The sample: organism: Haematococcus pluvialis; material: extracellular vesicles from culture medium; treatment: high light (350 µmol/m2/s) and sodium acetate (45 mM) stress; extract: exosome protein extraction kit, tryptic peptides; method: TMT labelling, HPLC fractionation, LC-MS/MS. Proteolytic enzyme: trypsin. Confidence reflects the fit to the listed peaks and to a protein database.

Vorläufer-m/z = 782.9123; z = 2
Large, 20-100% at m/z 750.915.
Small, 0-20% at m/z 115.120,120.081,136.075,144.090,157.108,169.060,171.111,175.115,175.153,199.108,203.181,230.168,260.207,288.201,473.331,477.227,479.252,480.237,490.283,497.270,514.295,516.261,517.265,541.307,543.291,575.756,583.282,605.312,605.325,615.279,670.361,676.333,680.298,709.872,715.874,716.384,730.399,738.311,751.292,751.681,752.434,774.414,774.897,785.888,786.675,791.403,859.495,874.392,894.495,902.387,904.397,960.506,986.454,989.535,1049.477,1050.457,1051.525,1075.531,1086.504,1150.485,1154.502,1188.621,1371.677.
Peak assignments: y1+ (175.115); y2+ (288.201); y4+ (514.295); y8+ (960.506); y9+ (1075.531); y10+ (1188.621); b2+ (490.283); b3+ (605.312); b7+ (1051.525); y1-H2O+ (157.108); y4-NH3+ (497.270); precursor-CH4SO++ (750.915); imm. F (120.081); whole tag (230.168)
Suggested sequence: [TMT6plex]-M[Oxidation]LDLGFEPEIR (confidence 0.90)
PTMs: a TMT 6/10/11-plex tag on the N-terminus and oxidation on M1 | Chemical formula: C67[13C]4H114N15[15N]O21S | Theoretical neutral mass: 1563.8170 Da | Share of listed intensity explained: 43% | Cleavages seen: 6 of 10 | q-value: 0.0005 | Protein: RNA helicase (HaLaN_13879, A0A699ZEE3) | Residues: 100-110 | Order taken from the database: L4-E7, P8-E9